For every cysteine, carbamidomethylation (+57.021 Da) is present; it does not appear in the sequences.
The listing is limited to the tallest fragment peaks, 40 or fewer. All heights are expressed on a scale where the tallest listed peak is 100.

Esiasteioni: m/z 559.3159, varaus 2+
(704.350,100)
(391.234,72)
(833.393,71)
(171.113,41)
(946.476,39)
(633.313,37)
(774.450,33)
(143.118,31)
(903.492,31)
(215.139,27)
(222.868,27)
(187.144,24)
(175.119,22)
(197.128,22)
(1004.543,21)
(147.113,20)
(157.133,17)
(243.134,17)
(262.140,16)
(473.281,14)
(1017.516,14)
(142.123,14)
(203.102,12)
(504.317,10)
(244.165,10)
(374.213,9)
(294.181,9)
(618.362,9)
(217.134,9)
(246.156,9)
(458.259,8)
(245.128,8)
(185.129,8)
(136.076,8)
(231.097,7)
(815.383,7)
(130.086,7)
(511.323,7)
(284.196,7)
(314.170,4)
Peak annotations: [(130.086, "y1-NH3"), (147.113, "y1"), (187.144, "a2"), (197.128, "b2-H2O"), (215.139, "b2"), (294.181, "y2"), (391.234, "y3"), (504.317, "y4"), (618.362, "y5"), (774.450, "y7"), (903.492, "y8"), (1004.543, "y9")]
Peptide call: ITEGVNLPFK
Confidence: 0.99
Explained intensity: 33%; Bonds covered: 8 of 9; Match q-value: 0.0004; Residues whose order the peaks leave open: G4-V5
Likely co-fragmented peptide: VALEACVQAR, 2+, precursor 558.80. Ions: b2 171.113, y1 175.119, y2 246.156, b3 284.196, y3 374.213, y4 473.281, y5 633.313, y6 704.350, y7 833.393, y8 946.476, y9 1017.516

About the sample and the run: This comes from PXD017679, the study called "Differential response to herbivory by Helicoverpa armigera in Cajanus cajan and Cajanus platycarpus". Source species: Cajanus cajan. The protease used was trypsin. The measurements were made on Q Exactive HF.